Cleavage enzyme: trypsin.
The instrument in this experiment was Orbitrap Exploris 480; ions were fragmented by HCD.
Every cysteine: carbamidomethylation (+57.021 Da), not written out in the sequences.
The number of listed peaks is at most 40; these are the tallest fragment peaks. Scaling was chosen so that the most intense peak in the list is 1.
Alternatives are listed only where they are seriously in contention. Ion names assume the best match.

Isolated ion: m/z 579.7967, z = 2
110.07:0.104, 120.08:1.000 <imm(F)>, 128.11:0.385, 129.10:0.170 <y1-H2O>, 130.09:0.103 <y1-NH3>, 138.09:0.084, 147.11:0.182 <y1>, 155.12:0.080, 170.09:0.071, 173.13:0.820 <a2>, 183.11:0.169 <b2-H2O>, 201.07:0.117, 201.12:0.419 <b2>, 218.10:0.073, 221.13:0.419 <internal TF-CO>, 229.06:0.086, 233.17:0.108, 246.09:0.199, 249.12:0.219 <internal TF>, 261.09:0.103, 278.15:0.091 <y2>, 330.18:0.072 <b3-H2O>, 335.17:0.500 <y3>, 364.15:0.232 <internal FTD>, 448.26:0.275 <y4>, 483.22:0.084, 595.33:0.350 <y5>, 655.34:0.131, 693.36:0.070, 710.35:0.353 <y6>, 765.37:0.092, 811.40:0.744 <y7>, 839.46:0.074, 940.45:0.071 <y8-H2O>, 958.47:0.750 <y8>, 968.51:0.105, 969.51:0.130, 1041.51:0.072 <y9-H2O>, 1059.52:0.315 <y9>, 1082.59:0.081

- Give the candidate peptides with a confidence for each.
  VTFTDFLGMK - 0.99

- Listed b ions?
  b2.

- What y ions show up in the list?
  y1, y2, y3, y4, y5, y6, y7, y8 and y9.